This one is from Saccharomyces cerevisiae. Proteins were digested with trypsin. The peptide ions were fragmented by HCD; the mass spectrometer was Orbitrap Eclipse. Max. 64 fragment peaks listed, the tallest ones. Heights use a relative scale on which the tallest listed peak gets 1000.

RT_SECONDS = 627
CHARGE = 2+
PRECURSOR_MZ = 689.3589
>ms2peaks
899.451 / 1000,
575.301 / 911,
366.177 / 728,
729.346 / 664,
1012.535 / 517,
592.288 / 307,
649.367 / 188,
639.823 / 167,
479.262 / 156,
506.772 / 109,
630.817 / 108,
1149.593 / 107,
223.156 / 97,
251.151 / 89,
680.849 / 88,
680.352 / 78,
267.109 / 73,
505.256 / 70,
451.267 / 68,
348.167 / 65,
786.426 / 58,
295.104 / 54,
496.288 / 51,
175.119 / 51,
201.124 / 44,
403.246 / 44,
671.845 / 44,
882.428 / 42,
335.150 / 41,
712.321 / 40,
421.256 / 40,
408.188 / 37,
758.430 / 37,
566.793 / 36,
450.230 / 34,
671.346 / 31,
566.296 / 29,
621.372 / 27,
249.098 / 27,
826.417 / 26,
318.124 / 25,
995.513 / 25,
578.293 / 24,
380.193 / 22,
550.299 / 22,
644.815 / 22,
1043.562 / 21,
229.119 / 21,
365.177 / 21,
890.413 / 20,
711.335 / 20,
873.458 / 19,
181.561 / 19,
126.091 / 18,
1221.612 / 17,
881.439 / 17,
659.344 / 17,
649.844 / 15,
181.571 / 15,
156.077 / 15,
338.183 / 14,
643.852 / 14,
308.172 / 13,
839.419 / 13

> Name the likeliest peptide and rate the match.
VEHIK(ac)HSK(ac)C(cam)R [probable]

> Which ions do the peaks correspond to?
  126.091 immonium K(ac)-NH3
  175.119 y1
  201.124 a2
  223.156 internal HI-CO
  229.119 b2
  249.098 internal EH-H2O
  251.151 internal HI
  267.109 internal EH
  308.172 internal K(ac)H
  318.124 y2-NH3
  335.150 y2
  338.183 a3
  348.167 b3-H2O
  365.177 y5^2+
  366.177 b3
  380.193 internal EHI
  421.256 internal HIK(ac)
  450.230 y6^2+
  451.267 a4
  479.262 b4
  505.256 y3
  506.772 y7^2+
  550.299 internal EHIK(ac)
  566.296 y8-H2O^2+
  566.793 y8-NH3^2+
  575.301 y8^2+
  592.288 y4
  621.372 a5
  630.817 y9-H2O^2+
  639.823 y9^2+
  649.367 b5
  680.352 precursor-H2O^2+
  680.849 precursor-NH3^2+
  711.335 y5-H2O
  712.321 y5-NH3
  729.346 y5
  758.430 a6
  786.426 b6
  873.458 b7
  881.439 y6-H2O
  882.428 y6-NH3
  899.451 y6
  995.513 y7-NH3
  1012.535 y7
  1043.562 b8
  1149.593 y8

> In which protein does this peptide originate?
Large ribosomal subunit protein eL21A (RPL21A, Q02753), residues 93 to 102; number of other genes with the same peptide: 1.

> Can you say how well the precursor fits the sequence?
Taking 689.3564 as the calculated m/z, the error equals +3.6 ppm.

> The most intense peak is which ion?
The peak at m/z 899.451 is the ion y6, which here means the last 6 residues (KHSKCR), charge 1+.